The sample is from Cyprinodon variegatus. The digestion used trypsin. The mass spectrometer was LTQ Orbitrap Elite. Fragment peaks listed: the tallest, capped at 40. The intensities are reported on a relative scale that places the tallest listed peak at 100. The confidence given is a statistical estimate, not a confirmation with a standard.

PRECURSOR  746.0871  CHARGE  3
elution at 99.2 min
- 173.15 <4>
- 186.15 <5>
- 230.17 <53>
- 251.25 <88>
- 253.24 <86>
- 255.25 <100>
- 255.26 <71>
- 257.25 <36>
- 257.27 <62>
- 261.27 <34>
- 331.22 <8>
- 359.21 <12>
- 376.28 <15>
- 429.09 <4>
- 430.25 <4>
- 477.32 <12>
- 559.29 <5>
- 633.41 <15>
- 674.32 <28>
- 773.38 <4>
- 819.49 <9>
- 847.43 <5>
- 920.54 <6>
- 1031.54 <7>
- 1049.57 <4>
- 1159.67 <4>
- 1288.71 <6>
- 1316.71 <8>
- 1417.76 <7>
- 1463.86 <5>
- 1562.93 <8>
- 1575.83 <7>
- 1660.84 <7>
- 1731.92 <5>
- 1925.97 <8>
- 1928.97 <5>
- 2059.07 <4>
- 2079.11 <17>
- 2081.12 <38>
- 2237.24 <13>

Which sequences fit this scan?
(+229.16)-EAEDVGK(+229.16)ETWGVTK(+229.16), confident

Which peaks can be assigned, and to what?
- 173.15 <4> [?]
- 186.15 <5> [?]
- 230.17 <53> [cleaved tag]
- 251.25 <88> [?]
- 253.24 <86> [?]
- 255.25 <100> [?]
- 255.26 <71> [?]
- 257.25 <36> [?]
- 257.27 <62> [?]
- 261.27 <34> [?]
- 331.22 <8> [a1+]
- 359.21 <12> [b1+]
- 376.28 <15> [y1+]
- 429.09 <4> [?]
- 430.25 <4> [b2+]
- 477.32 <12> [y2+]
- 559.29 <5> [b3+]
- 633.41 <15> [y4+]
- 674.32 <28> [b4+]
- 773.38 <4> [b5+]
- 819.49 <9> [y5+]
- 847.43 <5> [?]
- 920.54 <6> [y6+]
- 1031.54 <7> [?]
- 1049.57 <4> [y7+]
- 1159.67 <4> [?]
- 1288.71 <6> [a8+]
- 1316.71 <8> [b8+]
- 1417.76 <7> [b9+]
- 1463.86 <5> [y9+]
- 1562.93 <8> [y10+]
- 1575.83 <7> [?]
- 1660.84 <7> [b11+]
- 1731.92 <5> [?]
- 1925.97 <8> [?]
- 1928.97 <5> [?]
- 2059.07 <4> [?]
- 2079.11 <17> [?]
- 2081.12 <38> [?]
- 2237.24 <13> [?]